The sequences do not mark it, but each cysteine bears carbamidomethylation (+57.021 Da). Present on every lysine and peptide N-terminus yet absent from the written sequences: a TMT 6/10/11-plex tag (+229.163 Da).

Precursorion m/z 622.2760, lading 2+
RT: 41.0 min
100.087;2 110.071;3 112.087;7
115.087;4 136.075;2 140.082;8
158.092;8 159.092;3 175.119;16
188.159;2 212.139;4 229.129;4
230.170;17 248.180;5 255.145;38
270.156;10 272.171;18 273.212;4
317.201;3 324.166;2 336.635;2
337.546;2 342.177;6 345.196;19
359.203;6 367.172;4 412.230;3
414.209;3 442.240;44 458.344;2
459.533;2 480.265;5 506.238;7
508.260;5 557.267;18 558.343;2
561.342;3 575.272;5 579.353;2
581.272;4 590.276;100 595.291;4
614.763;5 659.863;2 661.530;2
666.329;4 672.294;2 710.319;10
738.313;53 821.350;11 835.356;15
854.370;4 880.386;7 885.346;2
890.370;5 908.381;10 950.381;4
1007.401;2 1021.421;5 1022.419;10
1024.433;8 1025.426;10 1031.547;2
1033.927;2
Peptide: DYDDM(ox)SPR [99%]
Modifications: oxidation on M5
Intensity explained: 73%
Bonds covered: 6 of 7
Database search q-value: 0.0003
From protein: Heterogeneous nuclear ribonucleoprotein K (Hnrnpk, P61979)
Residues: 279-286
Protein's organism: Mus musculus
Residues whose order the peaks leave open: none
Peak annotations: imm R-NH3 = 112.087; imm Y = 136.075; y1-NH3 = 158.092; y1 = 175.119; whole tag = 230.170; y2-NH3 = 255.145; y2 = 272.171; a1 = 317.201; y3-NH3 = 342.177; b1 = 345.196; y3 = 359.203; y4-CH4SO = 442.240; a2 = 480.265; y4 = 506.238; b2 = 508.260; y5-CH4SO = 557.267; precursor-CH4SO++ = 590.276; a3 = 595.291; y6-CH4SO = 672.294; a4 = 710.319; b4 = 738.313; b5-CH4SO = 821.350; y7-CH4SO = 835.356; b5 = 885.346; b6-CH4SO = 908.381

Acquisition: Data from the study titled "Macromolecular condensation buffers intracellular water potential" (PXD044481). Source species: Mus musculus. Recorded for this sample: material: primary lung fibroblasts; tmt channels: control, hypoosmotic, hyperosmotic, low temperature, high temperature (duplicates) mixed in one run. The sample was digested using trypsin. Acquisition: HCD on Q Exactive.